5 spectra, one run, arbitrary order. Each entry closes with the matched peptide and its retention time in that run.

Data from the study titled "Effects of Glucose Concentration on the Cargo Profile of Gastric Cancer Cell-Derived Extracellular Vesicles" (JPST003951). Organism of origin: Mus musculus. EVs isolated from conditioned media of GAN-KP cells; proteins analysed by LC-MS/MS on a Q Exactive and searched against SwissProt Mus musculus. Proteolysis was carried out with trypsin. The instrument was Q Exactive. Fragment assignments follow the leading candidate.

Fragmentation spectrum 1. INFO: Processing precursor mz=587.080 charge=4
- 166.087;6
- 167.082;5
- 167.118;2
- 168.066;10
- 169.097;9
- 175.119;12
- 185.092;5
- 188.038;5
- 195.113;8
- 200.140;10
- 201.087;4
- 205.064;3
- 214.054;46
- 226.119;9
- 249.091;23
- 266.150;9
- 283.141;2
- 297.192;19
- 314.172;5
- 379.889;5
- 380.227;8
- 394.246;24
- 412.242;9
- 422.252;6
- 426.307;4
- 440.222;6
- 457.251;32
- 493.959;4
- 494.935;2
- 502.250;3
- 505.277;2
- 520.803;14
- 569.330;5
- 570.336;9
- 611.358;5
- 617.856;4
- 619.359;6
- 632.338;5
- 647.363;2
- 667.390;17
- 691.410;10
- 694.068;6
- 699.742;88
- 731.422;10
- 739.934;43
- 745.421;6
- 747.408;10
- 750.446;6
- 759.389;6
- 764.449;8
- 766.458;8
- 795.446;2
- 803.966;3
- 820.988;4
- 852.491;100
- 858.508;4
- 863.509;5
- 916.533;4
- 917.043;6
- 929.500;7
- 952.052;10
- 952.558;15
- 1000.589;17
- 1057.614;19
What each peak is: 175.119 y1; 457.251 y4; 570.336 y5; 766.458 y7; 863.509 y8; 1057.614 y10; 691.410 y13++; 739.934 y14++; 803.966 y15++; 852.491 y16++; 916.533 y17++; 611.358 y17+++; 952.052 y18++; 1000.589 y19++; 667.390 y19+++; 699.742 y20+++; 249.091 b2; 494.935 b14+++; 440.222 y4-NH3; 520.803 y10-NH3++; 731.422 y14-NH3++; 795.446 y15-NH3++; 185.092 b2-CH4SO; 167.118 internal PP-CO; 169.097 internal PA; 195.113 internal PP; 200.140 internal AK; 226.119 internal PQ; 266.150 internal PPA; 283.141 internal PAN; 297.192 internal PAK; 394.246 internal PPAK; 422.252 internal PPAR; 619.359 internal PPAKPQ; 647.363 internal PQPPAR; 952.558 y18++ isotope
Matches:
  TM[Oxidation]PPAKPQPPARPPPPVLPANR, probability 0.98
RT: 22.8 min

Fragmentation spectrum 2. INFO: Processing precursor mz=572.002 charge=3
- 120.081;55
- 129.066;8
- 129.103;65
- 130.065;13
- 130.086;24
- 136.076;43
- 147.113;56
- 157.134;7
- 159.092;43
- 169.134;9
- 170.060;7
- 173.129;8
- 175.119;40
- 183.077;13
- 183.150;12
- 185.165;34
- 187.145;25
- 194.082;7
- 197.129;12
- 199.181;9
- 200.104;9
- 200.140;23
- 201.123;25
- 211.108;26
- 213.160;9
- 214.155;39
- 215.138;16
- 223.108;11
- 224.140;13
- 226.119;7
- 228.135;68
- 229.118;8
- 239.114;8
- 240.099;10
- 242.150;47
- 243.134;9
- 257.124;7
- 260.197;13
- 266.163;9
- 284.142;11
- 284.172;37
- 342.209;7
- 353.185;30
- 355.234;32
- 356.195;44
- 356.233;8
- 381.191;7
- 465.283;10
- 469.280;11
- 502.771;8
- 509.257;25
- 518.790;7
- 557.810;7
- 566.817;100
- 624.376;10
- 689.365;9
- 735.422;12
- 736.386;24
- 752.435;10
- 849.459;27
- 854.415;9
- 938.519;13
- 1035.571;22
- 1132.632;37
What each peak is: 147.113 y1; 284.172 y2; 624.376 y5; 752.435 y6; 938.519 y7; 1035.571 y8; 1132.632 y9; 566.817 y9++; 228.135 b2; 356.195 b3; 469.280 b4; 129.103 y1-H2O; 130.086 y1-NH3; 266.163 y2-H2O; 735.422 y6-NH3; 211.108 b2-NH3; 200.140 a2; 355.234 internal QLL; 381.191 internal PPW; 159.092 imm(W)
Matches:
  VQQLLPPWQVQIHK, probability 0.99
RT: 44.8 min

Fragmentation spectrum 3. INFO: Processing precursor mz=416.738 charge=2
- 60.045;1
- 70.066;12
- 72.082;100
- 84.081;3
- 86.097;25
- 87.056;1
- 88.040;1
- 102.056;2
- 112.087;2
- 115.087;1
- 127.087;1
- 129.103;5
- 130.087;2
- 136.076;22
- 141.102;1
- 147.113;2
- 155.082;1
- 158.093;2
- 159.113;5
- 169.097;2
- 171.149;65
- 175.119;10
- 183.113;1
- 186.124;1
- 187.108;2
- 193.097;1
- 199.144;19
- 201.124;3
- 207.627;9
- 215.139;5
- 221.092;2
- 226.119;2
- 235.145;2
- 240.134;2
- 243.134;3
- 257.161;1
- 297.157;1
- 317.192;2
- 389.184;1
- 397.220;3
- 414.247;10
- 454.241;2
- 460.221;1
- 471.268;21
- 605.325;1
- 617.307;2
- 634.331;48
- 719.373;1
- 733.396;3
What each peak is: 175.119 y1; 317.192 y3; 414.247 y4; 207.627 y4++; 471.268 y5; 634.331 y6; 733.396 y7; 199.144 b2; 158.093 y1-NH3; 397.220 y4-NH3; 454.241 y5-NH3; 617.307 y6-NH3; 171.149 a2; 127.087 internal GP-CO; 141.102 internal PA-CO; 155.082 internal GP; 169.097 internal PA; 193.097 internal YG-CO; 221.092 internal YG; 226.119 internal GPA; 240.134 internal PAA; 297.157 internal GPAA; 389.184 internal YGPA; 70.066 imm(P); 72.082 imm(V); 112.087 imm(R-NH3); 136.076 imm(Y)
Matches:
  VVYGPAAR, probability 0.99
RT: 10.0 min

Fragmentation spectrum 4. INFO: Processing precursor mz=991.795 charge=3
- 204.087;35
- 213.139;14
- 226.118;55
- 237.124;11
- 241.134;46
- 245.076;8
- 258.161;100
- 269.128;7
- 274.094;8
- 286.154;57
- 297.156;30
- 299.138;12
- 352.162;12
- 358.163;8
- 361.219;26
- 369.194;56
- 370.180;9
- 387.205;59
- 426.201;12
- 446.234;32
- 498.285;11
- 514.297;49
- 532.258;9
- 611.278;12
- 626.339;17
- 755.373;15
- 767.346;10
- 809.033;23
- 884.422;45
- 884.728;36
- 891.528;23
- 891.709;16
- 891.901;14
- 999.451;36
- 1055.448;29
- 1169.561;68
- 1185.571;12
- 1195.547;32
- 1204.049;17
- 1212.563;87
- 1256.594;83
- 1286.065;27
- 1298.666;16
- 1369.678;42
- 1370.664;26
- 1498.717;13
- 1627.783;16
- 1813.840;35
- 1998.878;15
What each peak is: 361.219 y3; 498.285 y4; 626.339 y5; 755.373 y6; 884.422 y7; 999.451 y8; 1169.561 y10; 1256.594 y11; 1369.678 y12; 1498.717 y13; 1627.783 y14; 1813.840 y15; 1212.563 y21++; 286.154 b2; 387.205 b3; 241.134 y4-NH3++; 1204.049 y21-NH3++; 369.194 b3-H2O; 532.258 b4-H2O; 258.161 a2; 226.118 internal PQ; 245.076 internal DE; 297.156 internal PQA; 358.163 internal LDE; 426.201 internal PQAE; 611.278 internal PQAEGQ
Matches:
  WVTYPQAEGQWEELSGLDEEQHSVR, probability 0.99
RT: 51.3 min

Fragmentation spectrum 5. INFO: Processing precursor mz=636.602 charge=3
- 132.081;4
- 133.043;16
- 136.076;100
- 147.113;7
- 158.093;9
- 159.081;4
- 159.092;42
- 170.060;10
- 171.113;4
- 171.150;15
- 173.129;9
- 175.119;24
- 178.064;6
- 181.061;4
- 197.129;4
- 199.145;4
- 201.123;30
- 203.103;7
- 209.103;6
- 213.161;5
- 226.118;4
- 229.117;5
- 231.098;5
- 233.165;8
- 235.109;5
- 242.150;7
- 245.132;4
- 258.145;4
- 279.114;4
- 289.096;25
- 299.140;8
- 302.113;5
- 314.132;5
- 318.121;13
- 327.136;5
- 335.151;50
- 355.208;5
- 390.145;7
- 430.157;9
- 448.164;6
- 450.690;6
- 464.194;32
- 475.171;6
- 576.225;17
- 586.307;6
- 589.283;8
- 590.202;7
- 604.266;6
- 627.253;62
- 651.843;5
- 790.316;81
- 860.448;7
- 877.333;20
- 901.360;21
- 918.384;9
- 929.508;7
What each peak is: 175.119 y1; 335.151 y2; 464.194 y3; 627.253 y4; 314.132 y4++; 790.316 y5; 918.384 y6; 448.164 b3; 576.225 b4; 877.333 b6; 158.093 y1-NH3; 318.121 y2-NH3; 901.360 y6-NH3; 450.690 y6-H2O++; 430.157 b3-H2O; 201.123 internal DL-CO; 229.117 internal DL; 242.150 internal LQ; 289.096 internal C[Carbamidomethyl]Q; 299.140 internal YY-CO; 302.113 internal WD; 327.136 internal YY; 390.145 internal TC[Carbamidomethyl]Q; 590.202 internal C[Carbamidomethyl]QWD; 133.043 imm(C(cam)); 136.076 imm(Y); 159.092 imm(W)
Matches:
  WTC[Carbamidomethyl]QWDLQYYEC[Carbamidomethyl]R, probability 0.99
RT: 45.5 min